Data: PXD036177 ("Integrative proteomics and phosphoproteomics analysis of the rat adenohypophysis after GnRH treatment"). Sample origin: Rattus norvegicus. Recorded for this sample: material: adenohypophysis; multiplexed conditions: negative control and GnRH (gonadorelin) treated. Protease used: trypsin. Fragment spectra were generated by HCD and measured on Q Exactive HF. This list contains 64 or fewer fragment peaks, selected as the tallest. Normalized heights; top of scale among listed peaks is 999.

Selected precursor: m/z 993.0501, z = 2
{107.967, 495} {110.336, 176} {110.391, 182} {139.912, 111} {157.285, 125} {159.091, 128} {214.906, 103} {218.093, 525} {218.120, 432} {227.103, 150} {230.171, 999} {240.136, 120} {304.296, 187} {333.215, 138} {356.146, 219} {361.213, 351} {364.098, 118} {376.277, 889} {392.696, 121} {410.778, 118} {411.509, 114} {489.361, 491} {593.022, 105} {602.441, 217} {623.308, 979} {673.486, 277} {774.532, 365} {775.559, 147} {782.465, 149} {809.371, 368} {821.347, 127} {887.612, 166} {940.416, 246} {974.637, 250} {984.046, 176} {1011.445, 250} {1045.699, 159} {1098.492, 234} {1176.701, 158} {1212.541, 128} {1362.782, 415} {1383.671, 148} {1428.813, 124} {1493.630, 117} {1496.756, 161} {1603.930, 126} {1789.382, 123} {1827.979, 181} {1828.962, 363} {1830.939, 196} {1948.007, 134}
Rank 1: [+229.1629]-MFDGEMASLTAILK[+229.1629] (prob. 99%)
Modified residues: a TMT 6/10/11-plex tag on the N-terminus and a TMT 6/10/11-plex tag on K14
Calculated mass: 1984.0779 Da
Explained intensity: 58%
Bonds covered: 11 of 13
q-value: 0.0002
Organism: Rattus norvegicus
Precursor neutral mass: 1984.086 Da
Residues the ladder does not order: F2-D3, G4-E5
Annotated peaks: {"tag ion": 230.171, "a1": 333.215, "b1": 361.213, "y1": 376.277, "y2": 489.361, "y3": 602.441, "b3": 623.308, "y4": 673.486, "y5": 774.532, "b5": 809.371, "y6": 887.612, "b6": 940.416, "y7": 974.637, "prec-H2O^2": 984.046, "b7": 1011.445, "y8": 1045.699, "b8": 1098.492, "y9": 1176.701, "y11": 1362.782, "b11": 1383.671, "b12": 1496.756}